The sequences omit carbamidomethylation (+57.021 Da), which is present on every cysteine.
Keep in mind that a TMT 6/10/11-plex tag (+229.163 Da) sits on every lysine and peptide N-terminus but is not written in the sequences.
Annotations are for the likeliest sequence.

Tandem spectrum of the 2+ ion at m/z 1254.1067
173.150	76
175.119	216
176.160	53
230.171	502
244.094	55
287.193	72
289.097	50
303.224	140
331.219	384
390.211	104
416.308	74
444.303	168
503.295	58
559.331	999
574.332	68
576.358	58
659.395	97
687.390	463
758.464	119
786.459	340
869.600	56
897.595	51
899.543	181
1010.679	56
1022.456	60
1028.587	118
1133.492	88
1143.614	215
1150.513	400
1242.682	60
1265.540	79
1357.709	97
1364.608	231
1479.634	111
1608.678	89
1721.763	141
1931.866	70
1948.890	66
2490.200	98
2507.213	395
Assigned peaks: 559.331 (b3), 230.171 (tag ion), 687.390 (b4), 1150.513 (y9), 2507.213 (parent), 331.219 (b1), 786.459 (b5), 1364.608 (y11), 175.119 (y1), 1143.614 (b8), 899.543 (b6), 444.303 (b2), 1721.763 (y14), 303.224 (a1), 758.464 (a5), 1028.587 (b7), 1479.634 (y12), 390.211 (y3), 1357.709 (b10), 659.395 (a4), 1608.678 (y13), 1133.492 (y9-NH3), 1265.540 (y10), 416.308 (a2), 1931.866 (y16-NH3), 574.332 (y5), 1948.890 (y16), 1242.682 (b9), 1022.456 (y8), 503.295 (y4), 244.094 (int DQ), 289.097 (int QC)
Peptide call: TLDQVLEDVDQCCQALSQR [99%]
PTMs: only the fixed ones
Monoisotopic mass: 2506.1995 Da
Mass error: -0.3 ppm
Share of listed intensity explained: 92%
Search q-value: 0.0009
Source protein: Metaxin-2 (MTX2, O75431)
Location: 178-196
Neutral mass: 2506.199 Da
Order not fixed by the main ion series: C12-Q14, S17-Q18

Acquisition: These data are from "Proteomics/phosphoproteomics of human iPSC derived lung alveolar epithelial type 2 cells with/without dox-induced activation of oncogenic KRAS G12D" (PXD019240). Taxonomy: Homo sapiens. The sample: strain: iPSC line with NKX2-1 GFP and SFTPC tdTomato reporters; material: iPSC-derived alveolar epithelial type 2 cells; genotype: doxycycline-inducible KRAS G12D in AAVS1; extract: whole proteome; tmt mix: doxycycline vs vehicle. The peptides come from proteins digested with trypsin. Measurements were performed with Q Exactive HF-X as the instrument. Fragments with a clear isotope pattern were recalculated as singly charged ions.